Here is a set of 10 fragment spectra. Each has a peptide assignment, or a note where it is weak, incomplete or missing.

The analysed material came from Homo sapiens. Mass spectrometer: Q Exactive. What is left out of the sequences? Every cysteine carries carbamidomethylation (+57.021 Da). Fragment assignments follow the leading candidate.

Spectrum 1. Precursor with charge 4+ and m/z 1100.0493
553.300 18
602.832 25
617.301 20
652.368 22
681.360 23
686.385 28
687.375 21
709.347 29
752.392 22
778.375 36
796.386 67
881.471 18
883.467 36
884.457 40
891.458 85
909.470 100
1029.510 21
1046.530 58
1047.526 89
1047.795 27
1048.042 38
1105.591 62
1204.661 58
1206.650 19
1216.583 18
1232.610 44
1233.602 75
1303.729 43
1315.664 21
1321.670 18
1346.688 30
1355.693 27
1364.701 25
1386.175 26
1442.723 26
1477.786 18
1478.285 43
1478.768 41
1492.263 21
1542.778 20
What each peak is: no assignments
Match: unidentified

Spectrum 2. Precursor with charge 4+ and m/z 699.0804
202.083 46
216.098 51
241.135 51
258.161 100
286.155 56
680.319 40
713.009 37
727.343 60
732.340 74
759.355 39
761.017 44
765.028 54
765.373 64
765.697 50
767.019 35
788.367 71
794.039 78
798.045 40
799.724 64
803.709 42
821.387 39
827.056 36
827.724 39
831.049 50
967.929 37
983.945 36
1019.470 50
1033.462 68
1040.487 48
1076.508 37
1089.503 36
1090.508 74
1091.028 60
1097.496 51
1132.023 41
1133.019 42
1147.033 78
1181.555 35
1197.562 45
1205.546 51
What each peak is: no assignments
Match: not identified

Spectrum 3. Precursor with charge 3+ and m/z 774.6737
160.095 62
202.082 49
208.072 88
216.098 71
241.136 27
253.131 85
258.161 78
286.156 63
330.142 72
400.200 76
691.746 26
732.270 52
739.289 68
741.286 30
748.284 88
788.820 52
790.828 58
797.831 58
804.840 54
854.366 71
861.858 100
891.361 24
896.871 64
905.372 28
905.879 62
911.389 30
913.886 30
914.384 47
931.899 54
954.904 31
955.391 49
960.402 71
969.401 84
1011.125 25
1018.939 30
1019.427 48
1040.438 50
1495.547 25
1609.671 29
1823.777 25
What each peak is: no assignments
Match: unassigned

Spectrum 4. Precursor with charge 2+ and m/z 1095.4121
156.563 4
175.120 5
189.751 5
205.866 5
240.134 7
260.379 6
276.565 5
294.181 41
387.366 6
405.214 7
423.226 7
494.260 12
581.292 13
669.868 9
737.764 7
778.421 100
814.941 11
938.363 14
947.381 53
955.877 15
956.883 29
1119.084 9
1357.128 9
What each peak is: no assignments
Match: no peptide assigned

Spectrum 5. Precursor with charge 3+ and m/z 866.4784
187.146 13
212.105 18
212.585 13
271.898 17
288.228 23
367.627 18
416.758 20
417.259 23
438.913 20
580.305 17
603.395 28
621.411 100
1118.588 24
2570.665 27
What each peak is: no assignments
Match: no peptide assigned

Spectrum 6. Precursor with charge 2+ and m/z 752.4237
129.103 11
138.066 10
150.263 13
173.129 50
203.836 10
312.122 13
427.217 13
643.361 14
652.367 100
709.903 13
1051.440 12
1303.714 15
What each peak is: no assignments
Match: no reliable match

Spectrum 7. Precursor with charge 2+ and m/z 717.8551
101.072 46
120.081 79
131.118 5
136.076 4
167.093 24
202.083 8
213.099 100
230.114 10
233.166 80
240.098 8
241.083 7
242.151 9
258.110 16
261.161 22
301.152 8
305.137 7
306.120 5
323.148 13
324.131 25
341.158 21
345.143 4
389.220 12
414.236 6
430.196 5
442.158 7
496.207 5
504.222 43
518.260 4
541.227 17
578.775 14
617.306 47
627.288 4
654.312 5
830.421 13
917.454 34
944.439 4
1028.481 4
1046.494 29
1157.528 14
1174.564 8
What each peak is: no assignments
Match: no peptide assigned

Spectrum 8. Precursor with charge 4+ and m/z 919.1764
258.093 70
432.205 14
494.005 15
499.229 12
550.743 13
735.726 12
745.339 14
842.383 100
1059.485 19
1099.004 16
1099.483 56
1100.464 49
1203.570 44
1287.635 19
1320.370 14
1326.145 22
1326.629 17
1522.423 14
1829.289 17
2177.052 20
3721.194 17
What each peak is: no assignments
Match: unassigned

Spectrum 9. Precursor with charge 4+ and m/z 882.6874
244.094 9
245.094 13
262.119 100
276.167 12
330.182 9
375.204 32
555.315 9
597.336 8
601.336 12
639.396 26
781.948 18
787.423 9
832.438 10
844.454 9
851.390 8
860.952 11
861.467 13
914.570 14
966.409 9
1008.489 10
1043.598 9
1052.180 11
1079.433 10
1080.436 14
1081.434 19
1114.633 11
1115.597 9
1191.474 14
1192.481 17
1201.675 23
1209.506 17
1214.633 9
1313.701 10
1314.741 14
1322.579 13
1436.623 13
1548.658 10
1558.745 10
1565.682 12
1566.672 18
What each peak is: no assignments
Match: no peptide assigned

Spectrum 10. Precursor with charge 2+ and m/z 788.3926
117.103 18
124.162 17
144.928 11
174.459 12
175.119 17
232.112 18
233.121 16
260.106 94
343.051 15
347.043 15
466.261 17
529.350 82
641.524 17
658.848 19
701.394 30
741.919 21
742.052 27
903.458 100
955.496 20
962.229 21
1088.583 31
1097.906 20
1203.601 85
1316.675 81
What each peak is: no assignments
Match: no confident match